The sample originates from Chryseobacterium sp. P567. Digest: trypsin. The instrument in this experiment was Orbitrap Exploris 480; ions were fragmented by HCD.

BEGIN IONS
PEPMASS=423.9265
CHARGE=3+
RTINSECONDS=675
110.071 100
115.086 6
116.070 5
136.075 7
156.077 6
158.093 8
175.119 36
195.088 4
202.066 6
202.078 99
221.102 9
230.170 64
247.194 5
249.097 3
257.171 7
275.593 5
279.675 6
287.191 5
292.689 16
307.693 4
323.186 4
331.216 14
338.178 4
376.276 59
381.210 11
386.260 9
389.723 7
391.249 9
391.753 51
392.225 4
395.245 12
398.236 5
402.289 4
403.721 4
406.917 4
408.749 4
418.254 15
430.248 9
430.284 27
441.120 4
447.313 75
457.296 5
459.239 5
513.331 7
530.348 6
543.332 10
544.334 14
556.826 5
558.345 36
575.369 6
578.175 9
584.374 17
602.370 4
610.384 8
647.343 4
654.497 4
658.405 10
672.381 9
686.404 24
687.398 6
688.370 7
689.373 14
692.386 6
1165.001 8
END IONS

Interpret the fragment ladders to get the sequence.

Charge 3+ and m/z 423.9265 put the neutral mass of the precursor at 1268.758 Da.

Beginning at water plus a proton (19.018), read the y ions from the C-terminus:
y1 376.276: +357.258 = K(+229.16)
y2 447.313: +71.037 = A
y3 584.374: +137.061 = H
From the final y ion to the whole peptide (MH+): 685.39 = an unread stretch

b ladder (N-terminus first), start = proton (1.007):
b1 331.216: +330.209 = T with the terminal +229.16
b2 430.284: +99.068 = V
b3 558.345: +128.061 = Q
b4 686.404: +128.059 = Q
End of the b ladder to MH+ - H2O: 565.35 = an unread stretch

With a calculated mass of 1268.761 Da, (tmt)-TVQQHAK(tmt) is the matched peptide.

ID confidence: 98%
Assignments:
110.071: imm. H
230.170: tag ion
292.689: y3 2+
331.216: b1
376.276: y1
402.289: a2
403.721: b5-NH3 2+
418.254: p-NH3 3+
430.284: b2
447.313: y2
530.348: a3
558.345: b3
584.374: y3
658.405: a4
686.404: b4